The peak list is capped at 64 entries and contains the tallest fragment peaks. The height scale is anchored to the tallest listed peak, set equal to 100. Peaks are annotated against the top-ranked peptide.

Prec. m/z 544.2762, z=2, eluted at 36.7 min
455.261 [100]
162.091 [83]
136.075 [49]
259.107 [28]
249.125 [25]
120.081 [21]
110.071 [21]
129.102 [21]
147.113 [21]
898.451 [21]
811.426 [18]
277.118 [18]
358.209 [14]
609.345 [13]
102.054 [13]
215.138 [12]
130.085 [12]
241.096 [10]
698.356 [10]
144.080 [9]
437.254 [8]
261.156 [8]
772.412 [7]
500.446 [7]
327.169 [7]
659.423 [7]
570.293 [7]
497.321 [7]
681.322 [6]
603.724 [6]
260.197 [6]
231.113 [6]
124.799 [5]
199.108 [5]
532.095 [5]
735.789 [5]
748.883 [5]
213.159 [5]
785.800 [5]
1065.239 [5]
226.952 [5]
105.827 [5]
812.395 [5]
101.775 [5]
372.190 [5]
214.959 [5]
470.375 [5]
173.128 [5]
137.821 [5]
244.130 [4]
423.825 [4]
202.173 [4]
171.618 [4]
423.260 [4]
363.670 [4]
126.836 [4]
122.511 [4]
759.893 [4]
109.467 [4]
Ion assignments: 147.113 is y1 +K, 261.156 is y2 +N, 358.209 is y3 +P, 455.261 is y4 +P, 570.293 is y5 +D, 698.356 is y6 +Q, 811.426 is y7 +L, 898.451 is y8 +S, 277.118 is b2 +(ac)-FS, 129.102 is y1-H2O, 130.085 is y1-NH3, 244.130 is y2-NH3, 437.254 is y4-H2O, 681.322 is y6-NH3, 259.107 is b2-H2O, 372.190 is b3-H2O, 162.091 is a1, 249.125 is a2, 120.081 is immonium F
Suggested sequence: (ac)-FSLQDPPNK (almost certain, 99%)
Formula: C49H74N12O16
Monoisotopic mass: 1086.5346 Da
Share of listed intensity explained: 59%
Bonds covered: 8 of 8
Protein: UDP-glucose 6-dehydrogenase (UGDH, O60701)
Residues: 482-490
Taxon: Homo sapiens
Observed mass: 1086.538 Da

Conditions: Sample organism: Homo sapiens. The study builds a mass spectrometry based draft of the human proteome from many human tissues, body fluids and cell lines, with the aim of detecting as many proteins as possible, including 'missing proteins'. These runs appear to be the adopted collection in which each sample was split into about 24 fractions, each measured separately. Digestion of the proteins employed trypsin. Fragmentation by HCD.